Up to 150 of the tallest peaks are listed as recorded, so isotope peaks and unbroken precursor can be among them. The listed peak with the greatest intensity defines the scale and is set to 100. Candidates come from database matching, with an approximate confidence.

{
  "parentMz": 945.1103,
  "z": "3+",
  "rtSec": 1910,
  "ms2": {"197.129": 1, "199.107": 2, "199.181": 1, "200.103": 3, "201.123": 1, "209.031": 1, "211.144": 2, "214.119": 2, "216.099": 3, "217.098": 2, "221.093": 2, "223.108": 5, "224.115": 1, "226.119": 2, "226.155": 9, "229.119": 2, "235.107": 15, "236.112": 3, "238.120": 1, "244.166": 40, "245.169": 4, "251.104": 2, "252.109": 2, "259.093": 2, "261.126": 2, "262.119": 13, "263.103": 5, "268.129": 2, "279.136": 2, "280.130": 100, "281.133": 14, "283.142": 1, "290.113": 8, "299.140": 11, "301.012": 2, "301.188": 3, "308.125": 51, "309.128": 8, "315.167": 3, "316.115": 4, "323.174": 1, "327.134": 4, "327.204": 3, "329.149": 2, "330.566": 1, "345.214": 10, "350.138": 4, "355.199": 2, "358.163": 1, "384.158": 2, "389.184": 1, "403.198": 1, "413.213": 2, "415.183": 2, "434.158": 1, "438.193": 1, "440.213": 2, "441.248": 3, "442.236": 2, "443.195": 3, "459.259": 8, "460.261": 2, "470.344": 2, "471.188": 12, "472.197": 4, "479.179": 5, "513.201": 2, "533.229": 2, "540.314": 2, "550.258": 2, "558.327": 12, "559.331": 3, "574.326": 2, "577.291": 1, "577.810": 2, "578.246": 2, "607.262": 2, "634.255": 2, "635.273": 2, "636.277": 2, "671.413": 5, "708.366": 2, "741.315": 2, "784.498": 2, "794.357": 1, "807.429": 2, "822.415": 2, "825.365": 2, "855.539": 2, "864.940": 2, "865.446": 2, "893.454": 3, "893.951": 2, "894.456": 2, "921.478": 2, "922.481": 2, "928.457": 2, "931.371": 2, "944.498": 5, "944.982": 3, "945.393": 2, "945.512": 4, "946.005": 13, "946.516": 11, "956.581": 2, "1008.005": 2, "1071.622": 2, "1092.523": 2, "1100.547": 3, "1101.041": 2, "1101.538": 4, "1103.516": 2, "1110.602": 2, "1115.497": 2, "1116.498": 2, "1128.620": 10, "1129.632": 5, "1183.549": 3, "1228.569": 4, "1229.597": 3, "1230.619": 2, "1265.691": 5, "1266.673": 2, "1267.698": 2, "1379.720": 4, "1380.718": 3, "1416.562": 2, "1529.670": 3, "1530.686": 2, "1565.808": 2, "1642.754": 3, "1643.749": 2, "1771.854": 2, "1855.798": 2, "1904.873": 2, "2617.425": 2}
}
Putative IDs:
- (+57.02)-SYYYGEEVGYWNHGDTALIVNTPK (0.75)
- something unlisted (0.25)
Peak labels:
m/z 280.13: a2
m/z 308.13: b2
m/z 244.17: y2
m/z 281.13: a2 isotope
m/z 471.19: b3
m/z 558.33: y5
m/z 299.14: int YY-CO
m/z 345.21: y3
m/z 1128.62: y11
m/z 226.16: y2-H2O
m/z 309.13: b2 isotope
m/z 290.11: b2-H2O
m/z 459.26: y4
m/z 671.41: y6
m/z 479.18: int YGEE
m/z 1265.69: y12
m/z 1129.63: y11 isotope
m/z 1101.54: y20(2+) 2nd isotope
m/z 245.17: y2 isotope
m/z 316.12: int GEE
m/z 350.14: int YGE
m/z 1379.72: y13
m/z 327.13: int YY
m/z 327.20: y3-H2O
m/z 443.20: a3
m/z 216.10: int NT
m/z 441.25: y4-H2O
m/z 559.33: y5 isotope
m/z 315.17: int VNT
m/z 1380.72: y13 isotope
m/z 1100.55: y20(2+)
m/z 893.45: y16(2+)
m/z 893.95: y16(2+) isotope
m/z 540.31: y5-H2O
m/z 855.54: y8
m/z 1565.81: y14
m/z 259.09: int EE
m/z 1101.04: y20(2+) isotope
m/z 894.46: y16(2+) 2nd isotope
m/z 460.26: y4 isotope
m/z 956.58: y9
m/z 442.24: y4-NH3
m/z 865.45: y15(2+) isotope
m/z 214.12: int VN
m/z 384.16: int YYG
m/z 864.94: y15(2+)
m/z 1071.62: y10
m/z 229.12: int EV
m/z 221.09: int YG
m/z 634.26: b4
m/z 784.50: y7
m/z 252.11: int NH
m/z 513.20: int YYGE
m/z 199.11: int TP
m/z 415.18: int GEEV
m/z 201.12: int EV-CO
m/z 438.19: int WNH
m/z 224.12: int NH-CO
m/z 358.16: int EEV

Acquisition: Taxon: Nitrospira moscoviensis. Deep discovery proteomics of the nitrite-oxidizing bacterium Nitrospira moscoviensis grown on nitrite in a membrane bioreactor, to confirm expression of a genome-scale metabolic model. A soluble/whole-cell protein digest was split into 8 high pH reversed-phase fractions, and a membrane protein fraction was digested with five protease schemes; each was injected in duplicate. Sample details: strain: M-1; genome: NZ_CP011801.1; material: cells; medium: NOB mineral salts medium with nitrite; setting: membrane bioreactor, steady state; extract: membrane protein fraction (DDM solubilised). Protein cleavage by trypsin. MS/MS acquired on Q Exactive.